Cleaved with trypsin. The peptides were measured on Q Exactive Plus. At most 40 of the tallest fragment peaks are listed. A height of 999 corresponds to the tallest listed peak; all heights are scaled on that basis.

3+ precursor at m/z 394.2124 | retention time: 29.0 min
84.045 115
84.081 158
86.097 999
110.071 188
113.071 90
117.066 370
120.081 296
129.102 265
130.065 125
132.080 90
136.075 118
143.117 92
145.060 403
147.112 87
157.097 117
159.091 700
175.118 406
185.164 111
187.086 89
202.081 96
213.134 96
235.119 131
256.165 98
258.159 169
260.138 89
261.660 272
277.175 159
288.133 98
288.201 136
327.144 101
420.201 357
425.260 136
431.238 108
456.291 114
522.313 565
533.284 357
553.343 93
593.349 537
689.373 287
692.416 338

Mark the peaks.
- 175.118: y1 +R
- 288.201: y2 +L
- 425.260: y3 +H
- 213.134: y3^2+
- 522.313: y4 +P
- 261.660: y4^2+
- 593.349: y5 +A
- 692.416: y6 +V
- 145.060: b2 +SG
- 202.081: b3 +G
- 431.238: y7-NH3^2+
- 117.066: a2
- 235.119: internal PH
- 260.138: internal TW-CO
- 288.133: internal TW
- 86.097: imm. L/I
- 110.071: imm. H
- 159.091: imm. W

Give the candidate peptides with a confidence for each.
SGGTWVAPHLR (99%)
Likely interfering peptide: VGVIGMGR [z=2] - b2 157.097, b3 256.165, y4 420.201, y5 533.284, y7 689.373